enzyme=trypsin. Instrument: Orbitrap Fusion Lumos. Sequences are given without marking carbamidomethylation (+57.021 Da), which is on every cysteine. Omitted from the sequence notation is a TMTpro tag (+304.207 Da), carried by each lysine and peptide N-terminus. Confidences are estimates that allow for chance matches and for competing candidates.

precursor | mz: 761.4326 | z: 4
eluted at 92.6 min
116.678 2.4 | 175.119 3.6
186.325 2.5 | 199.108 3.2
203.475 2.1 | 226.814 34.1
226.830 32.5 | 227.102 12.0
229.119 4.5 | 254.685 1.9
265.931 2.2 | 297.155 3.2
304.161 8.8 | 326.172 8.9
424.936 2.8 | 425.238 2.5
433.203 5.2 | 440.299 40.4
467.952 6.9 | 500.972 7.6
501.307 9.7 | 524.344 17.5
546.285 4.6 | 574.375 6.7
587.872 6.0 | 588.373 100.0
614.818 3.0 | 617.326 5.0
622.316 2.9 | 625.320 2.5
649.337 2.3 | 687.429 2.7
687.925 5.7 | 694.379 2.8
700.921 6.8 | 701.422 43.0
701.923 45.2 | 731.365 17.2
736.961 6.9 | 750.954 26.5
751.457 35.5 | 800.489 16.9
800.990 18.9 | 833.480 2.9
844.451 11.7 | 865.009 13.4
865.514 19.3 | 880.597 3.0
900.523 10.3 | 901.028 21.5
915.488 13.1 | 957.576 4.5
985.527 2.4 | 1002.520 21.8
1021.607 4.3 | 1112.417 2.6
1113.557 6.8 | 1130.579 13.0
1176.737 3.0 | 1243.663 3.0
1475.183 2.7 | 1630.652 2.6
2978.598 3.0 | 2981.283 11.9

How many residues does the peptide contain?
The peptide is 23 residues long.

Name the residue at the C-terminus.
Residue: arginine (R).

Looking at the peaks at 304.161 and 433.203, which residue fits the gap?
The gap equals 129.042 and corresponds to glutamate (E), which has a residue mass of 129.043.

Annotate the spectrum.
175.119 → y1 +R
304.161 → y2 +E
433.203 → y3 +E
546.285 → y4 +L
617.326 → y5 +A
731.365 → y6 +N
844.451 → y7 +L
915.488 → y8 +A
1002.520 → y9 +S
1130.579 → y10 +Q
1243.663 → y11 +L
440.299 → b3++ +AAK
524.344 → b5++ +PA
588.373 → b6++ +Q
701.422 → b8++ +PE
750.954 → b9++ +V
800.489 → b10++ +V
865.009 → b11++ +E
900.523 → b12++ +A
1113.557 → y10-NH3
649.337 → y12-NH3++
199.108 → int PE-CO
227.102 → int PE
229.119 → int EV
297.155 → int PAQ
326.172 → int PEV
425.238 → int PEVV
622.316 → int PAQPEV
625.320 → int PEVVEA
701.923 → b8++ isotope
751.457 → b9++ isotope
800.990 → b10++ isotope
865.514 → b11++ isotope
901.028 → b12++ isotope

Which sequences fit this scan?
1. AAKPAQPEVVEALQSALNALEER (confidence 0.99)